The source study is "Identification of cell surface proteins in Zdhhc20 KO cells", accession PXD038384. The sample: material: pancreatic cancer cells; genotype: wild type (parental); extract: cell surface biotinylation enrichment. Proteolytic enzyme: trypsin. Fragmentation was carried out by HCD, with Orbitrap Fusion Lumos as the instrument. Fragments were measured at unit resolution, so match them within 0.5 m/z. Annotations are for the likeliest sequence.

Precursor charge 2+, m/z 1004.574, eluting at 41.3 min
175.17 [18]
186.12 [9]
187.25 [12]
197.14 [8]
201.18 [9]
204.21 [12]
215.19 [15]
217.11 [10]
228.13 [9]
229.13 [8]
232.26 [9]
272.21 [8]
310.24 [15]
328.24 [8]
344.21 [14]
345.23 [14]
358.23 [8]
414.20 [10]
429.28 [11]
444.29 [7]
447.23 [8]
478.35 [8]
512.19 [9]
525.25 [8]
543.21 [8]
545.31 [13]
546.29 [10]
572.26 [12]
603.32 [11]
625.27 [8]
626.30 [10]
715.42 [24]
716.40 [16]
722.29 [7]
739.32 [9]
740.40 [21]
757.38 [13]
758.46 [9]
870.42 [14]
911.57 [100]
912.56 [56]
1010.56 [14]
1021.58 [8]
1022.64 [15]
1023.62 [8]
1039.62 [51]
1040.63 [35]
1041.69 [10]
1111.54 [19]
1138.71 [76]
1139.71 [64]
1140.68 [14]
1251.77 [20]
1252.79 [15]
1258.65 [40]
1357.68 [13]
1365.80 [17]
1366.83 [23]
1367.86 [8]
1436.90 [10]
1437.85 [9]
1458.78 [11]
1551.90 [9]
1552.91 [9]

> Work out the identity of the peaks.
175.17 [y1 +R]; 232.26 [y2 +G]; 345.23 [y3 +L]; 444.29 [y4 +V]; 545.31 [y5 +T]; 715.42 [y7 +GL]; 911.57 [y9 +PV]; 1039.62 [y10 +Q]; 1138.71 [y11 +V]; 1251.77 [y12 +I]; 1365.80 [y13 +N]; 1436.90 [y14 +A]; 1551.90 [y15 +D]; 215.19 [b2 +LT]; 572.26 [b5 +LED]; 757.38 [b7 +AN]; 870.42 [b8 +I]; 447.23 [y9-H2O 2+]; 1021.58 [y10-H2O]; 1022.64 [y10-NH3]; 197.14 [b2-H2O]; 310.24 [b3-H2O]; 625.27 [b6-H2O]; 739.32 [b7-H2O]; 740.40 [b7-NH3]; 187.25 [a2]; 429.28 [a4]; 626.30 [y12 2+ or b6-NH3]; 912.56 [y9 isotope]; 1023.62 [y10-NH3 isotope]; 1040.63 [y10 isotope]; 1139.71 [y11 isotope]; 1252.79 [y12 isotope]; 1437.85 [y14 isotope]; 1552.91 [y15 isotope]

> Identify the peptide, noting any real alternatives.
LTLEDANIVQPVGLTVLGR
Assignment confidence: 0.99

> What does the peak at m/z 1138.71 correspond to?
What appears at m/z 1138.71 is y11, namely the last 11 residues (VQPVGLTVLGR), charge 1+.